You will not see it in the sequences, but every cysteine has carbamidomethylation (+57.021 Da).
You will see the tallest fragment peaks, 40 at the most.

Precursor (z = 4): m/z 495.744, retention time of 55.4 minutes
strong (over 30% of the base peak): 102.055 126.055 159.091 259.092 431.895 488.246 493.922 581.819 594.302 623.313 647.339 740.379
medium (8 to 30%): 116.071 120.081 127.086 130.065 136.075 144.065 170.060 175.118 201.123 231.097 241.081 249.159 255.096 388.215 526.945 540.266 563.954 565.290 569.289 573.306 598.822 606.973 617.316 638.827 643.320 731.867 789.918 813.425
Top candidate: [+42.0106]-TEEVWMGTWRPHRPR
Reliability: 0.90
Lower-ranked matches: none
Mods: acetylation on the N-terminus
Elemental formula: C88H130N28O23S
Intensity explained: 61%
Measured neutral mass: 1978.947 Da
Order taken from the database: G7-P14
Assignments:
imm E	102.06
a(1)	116.07
b(1)	144.07
imm W	159.09
y(1)	175.12
int. EE-28	231.10
int. EE-18	241.08
b(2)-18	255.10
int. EE	259.09
y(9)^3	388.22
y(10)^3	431.90
y(11)^3	493.92
y(12)^3	526.95
y(9)-17^2	573.31
y(9)^2	581.82
y(10)-17^2	638.83
y(10)^2	647.34
y(11)-17^2	731.87
y(11)^2	740.38
y(12)^2	789.92

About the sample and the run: The biological material was derived from Homo sapiens. Sample details: material: ejaculated spermatozoa. The proteins underwent trypsin digestion. Fragmentation mode: HCD.